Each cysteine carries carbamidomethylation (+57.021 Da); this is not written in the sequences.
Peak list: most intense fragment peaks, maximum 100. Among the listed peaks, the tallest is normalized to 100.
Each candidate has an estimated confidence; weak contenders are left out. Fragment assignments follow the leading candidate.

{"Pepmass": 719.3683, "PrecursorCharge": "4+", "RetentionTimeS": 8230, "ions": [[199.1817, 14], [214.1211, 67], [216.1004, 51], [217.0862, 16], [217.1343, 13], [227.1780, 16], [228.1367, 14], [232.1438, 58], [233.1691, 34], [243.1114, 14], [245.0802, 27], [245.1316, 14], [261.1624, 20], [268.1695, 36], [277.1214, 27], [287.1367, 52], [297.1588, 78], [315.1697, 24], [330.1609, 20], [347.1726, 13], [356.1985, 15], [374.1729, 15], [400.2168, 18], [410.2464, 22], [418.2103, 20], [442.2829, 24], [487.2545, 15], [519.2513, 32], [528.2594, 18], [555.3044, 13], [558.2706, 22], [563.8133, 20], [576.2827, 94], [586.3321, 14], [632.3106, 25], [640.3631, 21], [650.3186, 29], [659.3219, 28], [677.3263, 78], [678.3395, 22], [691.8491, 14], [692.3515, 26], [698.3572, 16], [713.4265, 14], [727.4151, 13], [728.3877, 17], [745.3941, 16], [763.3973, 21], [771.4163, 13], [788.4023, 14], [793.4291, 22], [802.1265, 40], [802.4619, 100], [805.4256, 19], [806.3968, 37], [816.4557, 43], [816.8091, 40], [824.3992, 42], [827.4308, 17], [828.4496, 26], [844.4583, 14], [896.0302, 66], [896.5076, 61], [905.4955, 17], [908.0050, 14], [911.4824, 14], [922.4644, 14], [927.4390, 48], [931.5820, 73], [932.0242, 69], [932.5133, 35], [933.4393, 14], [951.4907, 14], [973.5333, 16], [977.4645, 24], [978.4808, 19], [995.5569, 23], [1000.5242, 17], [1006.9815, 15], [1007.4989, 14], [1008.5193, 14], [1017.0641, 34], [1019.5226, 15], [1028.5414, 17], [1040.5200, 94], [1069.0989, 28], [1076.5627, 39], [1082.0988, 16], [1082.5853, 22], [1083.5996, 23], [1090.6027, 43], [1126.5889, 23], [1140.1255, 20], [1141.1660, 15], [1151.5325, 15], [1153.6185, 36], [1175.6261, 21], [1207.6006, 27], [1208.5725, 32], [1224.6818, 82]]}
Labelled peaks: {"232.1438": "y2 +GR", "347.1726": "y3 +D", "418.2103": "y4 +A", "519.2513": "y5 +T", "576.2827": "y6 +G", "677.3263": "y7 +T", "824.3992": "y8 +F", "261.1624": "b2 +LF", "632.3106": "b5 +ENQ", "745.3941": "b6 +L", "844.4583": "b7 +V", "558.2706": "y6-H2O", "659.3219": "y7-H2O", "330.1609": "y7-H2O++", "806.3968": "y8-H2O", "1151.5325": "y11-H2O", "1208.5725": "y12-H2O", "978.4808": "y19-H2O++", "1006.9815": "y20-H2O++", "1007.4989": "y20-NH3++", "827.4308": "b7-NH3", "951.4907": "b18-H2O++", "233.1691": "a2", "356.1985": "int NQL"}
Top hit: LFENQLVGPESIAHIGDVMFTGTADGR - 90%
Modified residues: none; Elemental formula: C126H196N34O41S; Precursor mass error: +14.7 ppm; Share of listed intensity explained: 24%; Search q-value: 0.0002; Source protein: Adipocyte plasma membrane-associated protein (APMAP, Q9HDC9); Residues: 94-120; Neutral mass: 2873.444 Da; Order not shown by the fragments: L1-F2, E3-Q5, G8-M19, G26-R27

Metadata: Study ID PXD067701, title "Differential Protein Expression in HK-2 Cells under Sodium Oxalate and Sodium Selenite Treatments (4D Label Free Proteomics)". The sample analysed here came from Homo sapiens. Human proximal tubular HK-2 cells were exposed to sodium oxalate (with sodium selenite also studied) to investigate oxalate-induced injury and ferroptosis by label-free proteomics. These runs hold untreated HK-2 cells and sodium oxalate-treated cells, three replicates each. The sample: strain: HK-2; material: cells; treatment: sodium oxalate. enzyme=trypsin. MS2 spectra: HCD, acquired on Q Exactive.